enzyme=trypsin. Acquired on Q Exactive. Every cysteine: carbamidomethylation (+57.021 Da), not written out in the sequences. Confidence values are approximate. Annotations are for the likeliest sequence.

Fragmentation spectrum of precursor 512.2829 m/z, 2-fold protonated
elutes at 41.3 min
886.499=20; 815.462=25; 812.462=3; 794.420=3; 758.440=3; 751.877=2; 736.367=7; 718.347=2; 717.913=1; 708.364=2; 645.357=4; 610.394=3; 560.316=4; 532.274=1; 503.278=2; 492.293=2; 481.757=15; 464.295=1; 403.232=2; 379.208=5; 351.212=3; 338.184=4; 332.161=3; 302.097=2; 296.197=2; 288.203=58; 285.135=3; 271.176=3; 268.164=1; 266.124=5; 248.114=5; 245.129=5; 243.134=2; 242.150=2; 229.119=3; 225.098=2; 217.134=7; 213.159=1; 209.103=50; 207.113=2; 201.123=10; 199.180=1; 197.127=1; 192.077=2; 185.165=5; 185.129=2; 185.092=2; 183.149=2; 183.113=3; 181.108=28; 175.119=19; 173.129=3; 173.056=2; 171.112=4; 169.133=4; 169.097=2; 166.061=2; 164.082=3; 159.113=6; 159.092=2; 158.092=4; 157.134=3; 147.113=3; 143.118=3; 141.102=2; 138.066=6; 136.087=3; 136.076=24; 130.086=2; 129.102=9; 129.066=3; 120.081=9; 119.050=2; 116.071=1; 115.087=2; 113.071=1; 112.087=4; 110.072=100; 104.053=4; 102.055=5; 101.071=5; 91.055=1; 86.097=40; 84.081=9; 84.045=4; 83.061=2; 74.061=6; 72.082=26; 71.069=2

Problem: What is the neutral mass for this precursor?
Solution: It comes to 1022.551 Da, via (m/z − 1.00728) × 2.

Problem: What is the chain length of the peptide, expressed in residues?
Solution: Peptide length = 9 residues.

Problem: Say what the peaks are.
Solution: {"y1 +R": 175.119, "y2 +L": 288.203, "y3 +D": 403.232, "y4 +E": 532.274, "y5 +L": 645.357, "y6 +L": 758.440, "y7 +G": 815.462, "y8 +A": 886.499, "b2 +HA": 209.103, "b3 +G": 266.124, "b4 +L": 379.208, "b5 +L": 492.293, "b7 +ED": 736.367, "y1-NH3": 158.092, "y2-NH3": 271.176, "b3-H2O": 248.114, "b7-H2O": 718.347, "a2": 181.108, "a4": 351.212, "a5": 464.295, "a7": 708.364, "precursor-H2O++": 503.278, "AG-CO internal": 101.071, "AG internal": 129.066, "GL-CO internal": 143.118, "GL internal": 171.112, "DL-CO internal": 201.123, "DL internal": 229.119, "AGL internal": 242.150, "LE internal": 243.134, "E-H2O immonium": 84.045, "L/I immonium": 86.097, "E immonium": 102.055, "H immonium": 110.072, "R-NH3 immonium": 112.087}

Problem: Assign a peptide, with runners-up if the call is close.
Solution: {"HAGLLEDLR": 0.99}